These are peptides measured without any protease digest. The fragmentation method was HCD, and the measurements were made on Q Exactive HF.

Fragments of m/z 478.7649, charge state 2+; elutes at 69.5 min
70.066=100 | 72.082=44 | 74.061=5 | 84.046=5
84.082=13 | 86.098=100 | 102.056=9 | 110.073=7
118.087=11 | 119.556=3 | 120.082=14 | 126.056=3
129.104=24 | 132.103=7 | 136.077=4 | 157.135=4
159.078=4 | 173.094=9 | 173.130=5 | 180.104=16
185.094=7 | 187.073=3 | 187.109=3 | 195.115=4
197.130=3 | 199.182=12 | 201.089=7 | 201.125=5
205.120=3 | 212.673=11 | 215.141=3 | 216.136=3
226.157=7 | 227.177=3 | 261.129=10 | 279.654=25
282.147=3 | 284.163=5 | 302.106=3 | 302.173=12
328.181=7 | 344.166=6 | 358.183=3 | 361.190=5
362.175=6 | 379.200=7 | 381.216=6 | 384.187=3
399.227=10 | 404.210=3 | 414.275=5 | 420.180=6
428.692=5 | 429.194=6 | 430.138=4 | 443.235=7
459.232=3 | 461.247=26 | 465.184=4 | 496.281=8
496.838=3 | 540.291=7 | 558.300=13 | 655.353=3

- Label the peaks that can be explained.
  {"y1 +V": 118.087, "y2 +S": 205.120, "y3 +P": 302.173, "y4 +P": 399.227, "y5 +P": 496.281, "b2 +IM(ox)": 261.129, "b3 +T": 362.175, "b4 +V": 461.247, "b5 +P": 558.300, "b6 +P": 655.353, "y2-H2O": 187.109, "y3-H2O": 284.163, "y4-H2O": 381.216, "b2-CH4SO": 197.130, "b3-H2O": 344.166, "b4-H2O": 443.235, "b5-H2O": 540.291, "internal TV-CO": 173.130, "internal PS": 185.094, "internal PP": 195.115, "internal TV": 201.125, "internal PPS": 282.147, "internal PPPS": 379.200, "imm. P": 70.066, "imm. V": 72.082, "imm. T": 74.061, "imm. L/I": 86.098}

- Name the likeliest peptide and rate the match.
  IM(ox)TVPPPSV
Estimated confidence: firm

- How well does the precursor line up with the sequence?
  Against the calculated m/z of 478.7597, the error is +10.9 ppm.

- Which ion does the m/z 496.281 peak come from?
  The signal at m/z 496.281 is annotated y5: the last 5 residues (PPPSV), charge 1+.